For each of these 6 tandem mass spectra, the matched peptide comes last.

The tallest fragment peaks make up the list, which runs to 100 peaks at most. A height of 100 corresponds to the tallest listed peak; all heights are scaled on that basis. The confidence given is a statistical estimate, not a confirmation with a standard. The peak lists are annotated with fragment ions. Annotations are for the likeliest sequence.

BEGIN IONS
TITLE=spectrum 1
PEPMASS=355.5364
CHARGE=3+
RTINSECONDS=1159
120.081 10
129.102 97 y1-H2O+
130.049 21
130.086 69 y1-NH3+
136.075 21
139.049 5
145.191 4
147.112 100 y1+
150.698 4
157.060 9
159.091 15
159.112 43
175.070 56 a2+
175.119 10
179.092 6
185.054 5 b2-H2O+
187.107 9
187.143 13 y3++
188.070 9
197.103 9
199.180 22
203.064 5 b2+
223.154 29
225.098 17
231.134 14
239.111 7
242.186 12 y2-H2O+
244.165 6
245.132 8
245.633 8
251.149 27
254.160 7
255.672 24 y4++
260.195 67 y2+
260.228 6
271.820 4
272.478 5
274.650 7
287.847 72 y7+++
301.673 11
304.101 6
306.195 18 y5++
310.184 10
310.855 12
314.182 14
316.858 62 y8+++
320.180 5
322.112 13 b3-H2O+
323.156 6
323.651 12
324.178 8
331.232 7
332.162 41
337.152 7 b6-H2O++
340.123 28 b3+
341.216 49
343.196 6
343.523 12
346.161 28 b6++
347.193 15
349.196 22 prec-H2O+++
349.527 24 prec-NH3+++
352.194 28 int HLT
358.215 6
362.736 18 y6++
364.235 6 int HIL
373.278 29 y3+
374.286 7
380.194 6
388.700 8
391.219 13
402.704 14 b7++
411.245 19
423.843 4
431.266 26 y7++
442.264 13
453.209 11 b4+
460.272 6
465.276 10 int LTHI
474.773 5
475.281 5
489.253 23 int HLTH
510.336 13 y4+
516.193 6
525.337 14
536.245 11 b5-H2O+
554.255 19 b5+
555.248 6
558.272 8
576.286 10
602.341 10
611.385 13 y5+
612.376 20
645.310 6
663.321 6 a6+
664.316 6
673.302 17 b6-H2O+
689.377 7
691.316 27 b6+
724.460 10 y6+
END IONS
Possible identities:
- DSHLTHILK with an M+1 precursor [0.99]
Calculated mass: 1062.5822 Da | Residues whose order the peaks leave open: none

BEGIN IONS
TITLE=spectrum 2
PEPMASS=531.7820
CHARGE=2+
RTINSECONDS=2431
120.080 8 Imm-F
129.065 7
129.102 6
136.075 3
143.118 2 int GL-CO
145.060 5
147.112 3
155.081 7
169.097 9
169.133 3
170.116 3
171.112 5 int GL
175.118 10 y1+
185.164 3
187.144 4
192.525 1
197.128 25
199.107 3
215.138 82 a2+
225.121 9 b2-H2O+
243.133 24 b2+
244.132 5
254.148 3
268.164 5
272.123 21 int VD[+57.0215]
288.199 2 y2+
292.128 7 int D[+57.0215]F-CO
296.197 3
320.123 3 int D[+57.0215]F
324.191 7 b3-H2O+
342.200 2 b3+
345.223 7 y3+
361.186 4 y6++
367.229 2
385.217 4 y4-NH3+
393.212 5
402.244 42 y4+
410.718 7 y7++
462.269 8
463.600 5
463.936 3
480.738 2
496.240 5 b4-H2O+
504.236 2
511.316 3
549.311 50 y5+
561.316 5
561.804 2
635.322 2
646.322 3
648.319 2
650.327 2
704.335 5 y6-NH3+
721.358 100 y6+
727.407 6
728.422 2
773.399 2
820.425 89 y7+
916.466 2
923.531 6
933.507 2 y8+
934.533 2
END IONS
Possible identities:
- EIVD[+57.0215]FGGLR [0.90]
Calculated mass: 1061.5506 Da | Error: -1.0 ppm | Residues whose order the peaks leave open: none

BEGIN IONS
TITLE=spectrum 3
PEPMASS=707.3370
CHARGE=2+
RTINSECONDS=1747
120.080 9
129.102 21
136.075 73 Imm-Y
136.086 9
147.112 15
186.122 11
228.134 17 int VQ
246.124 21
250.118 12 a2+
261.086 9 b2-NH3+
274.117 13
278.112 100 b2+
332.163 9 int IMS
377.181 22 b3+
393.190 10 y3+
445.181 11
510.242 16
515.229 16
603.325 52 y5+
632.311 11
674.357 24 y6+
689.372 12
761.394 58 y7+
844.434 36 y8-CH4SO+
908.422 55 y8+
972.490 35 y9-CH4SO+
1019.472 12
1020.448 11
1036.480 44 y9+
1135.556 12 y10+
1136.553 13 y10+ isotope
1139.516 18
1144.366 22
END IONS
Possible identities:
- YNVQM[+15.9949]SAPIMSR with an M+1 precursor [0.99]
Calculated mass: 1411.6588 Da | Residues whose order the peaks leave open: Y1-N2, P8-I9, M10-R12

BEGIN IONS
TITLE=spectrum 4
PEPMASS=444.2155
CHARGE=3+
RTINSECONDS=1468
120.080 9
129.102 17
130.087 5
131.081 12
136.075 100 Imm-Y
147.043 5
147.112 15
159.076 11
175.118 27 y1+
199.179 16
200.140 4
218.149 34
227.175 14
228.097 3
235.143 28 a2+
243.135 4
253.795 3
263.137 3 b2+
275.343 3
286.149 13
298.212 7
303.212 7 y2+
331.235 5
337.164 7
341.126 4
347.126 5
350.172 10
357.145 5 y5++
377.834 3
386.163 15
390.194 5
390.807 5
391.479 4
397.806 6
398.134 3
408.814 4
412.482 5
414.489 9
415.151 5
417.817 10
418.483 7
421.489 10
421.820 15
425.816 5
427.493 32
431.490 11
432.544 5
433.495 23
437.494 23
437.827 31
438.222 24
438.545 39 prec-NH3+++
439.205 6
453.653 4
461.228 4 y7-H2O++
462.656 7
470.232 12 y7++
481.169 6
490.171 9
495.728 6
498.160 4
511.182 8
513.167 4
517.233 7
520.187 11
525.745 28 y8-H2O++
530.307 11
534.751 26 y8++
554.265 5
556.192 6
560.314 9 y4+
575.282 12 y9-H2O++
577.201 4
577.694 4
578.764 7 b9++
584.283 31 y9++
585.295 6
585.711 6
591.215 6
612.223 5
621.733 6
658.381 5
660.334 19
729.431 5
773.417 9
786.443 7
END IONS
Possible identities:
- YVEIIDQEKR + a calcium ion in place of two protons (+37.947 Da) (site open) [0.90]

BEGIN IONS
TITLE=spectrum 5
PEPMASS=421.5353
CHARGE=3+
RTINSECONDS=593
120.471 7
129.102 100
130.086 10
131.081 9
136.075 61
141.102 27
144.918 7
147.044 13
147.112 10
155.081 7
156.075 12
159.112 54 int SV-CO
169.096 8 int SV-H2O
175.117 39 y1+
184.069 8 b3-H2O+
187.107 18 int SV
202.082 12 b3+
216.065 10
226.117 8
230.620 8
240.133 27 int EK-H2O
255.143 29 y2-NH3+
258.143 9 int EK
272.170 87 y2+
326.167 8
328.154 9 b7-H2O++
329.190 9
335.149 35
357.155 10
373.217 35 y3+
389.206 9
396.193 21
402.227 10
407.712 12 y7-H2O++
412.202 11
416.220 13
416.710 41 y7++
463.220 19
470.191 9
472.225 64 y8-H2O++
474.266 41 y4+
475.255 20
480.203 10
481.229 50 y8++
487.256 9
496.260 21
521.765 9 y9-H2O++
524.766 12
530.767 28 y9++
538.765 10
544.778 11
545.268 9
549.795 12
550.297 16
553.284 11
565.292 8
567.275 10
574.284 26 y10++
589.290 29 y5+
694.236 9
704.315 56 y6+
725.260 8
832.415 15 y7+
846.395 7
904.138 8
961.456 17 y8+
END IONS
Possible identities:
- GGSVEKDDTTPR with an M+1 precursor [0.90]
Calculated mass: 1260.5946 Da | Residues whose order the peaks leave open: none

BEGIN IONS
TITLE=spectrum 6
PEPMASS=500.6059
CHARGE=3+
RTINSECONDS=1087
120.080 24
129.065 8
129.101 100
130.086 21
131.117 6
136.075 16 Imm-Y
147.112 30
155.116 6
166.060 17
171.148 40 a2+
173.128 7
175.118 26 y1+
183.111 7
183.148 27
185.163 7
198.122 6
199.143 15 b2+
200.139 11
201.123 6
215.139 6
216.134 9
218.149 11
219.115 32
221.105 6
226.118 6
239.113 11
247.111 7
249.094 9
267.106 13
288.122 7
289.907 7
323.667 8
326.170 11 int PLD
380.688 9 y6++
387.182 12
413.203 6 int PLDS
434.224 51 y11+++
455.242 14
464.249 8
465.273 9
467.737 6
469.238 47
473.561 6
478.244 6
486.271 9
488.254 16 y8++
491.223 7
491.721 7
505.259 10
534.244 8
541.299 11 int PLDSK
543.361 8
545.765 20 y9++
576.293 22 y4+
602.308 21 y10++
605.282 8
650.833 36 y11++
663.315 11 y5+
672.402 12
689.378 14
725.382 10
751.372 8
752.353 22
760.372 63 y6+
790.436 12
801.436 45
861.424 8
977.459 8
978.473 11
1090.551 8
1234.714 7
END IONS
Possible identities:
- VVPLDSKPSTYHR with an M+1 precursor [0.99]
Calculated mass: 1497.7940 Da | Residues whose order the peaks leave open: S6-K7, T10-H12

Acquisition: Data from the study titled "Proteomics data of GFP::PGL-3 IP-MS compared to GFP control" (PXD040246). The origin of the sample is Caenorhabditis elegans. Recorded for this sample: material: embryos; treatment: heat stress (26 °C); extract: GFP-Trap immunoprecipitation. Proteins were digested with trypsin. Mass spectrometer: Orbitrap Exploris 480. Fragmentation method: HCD.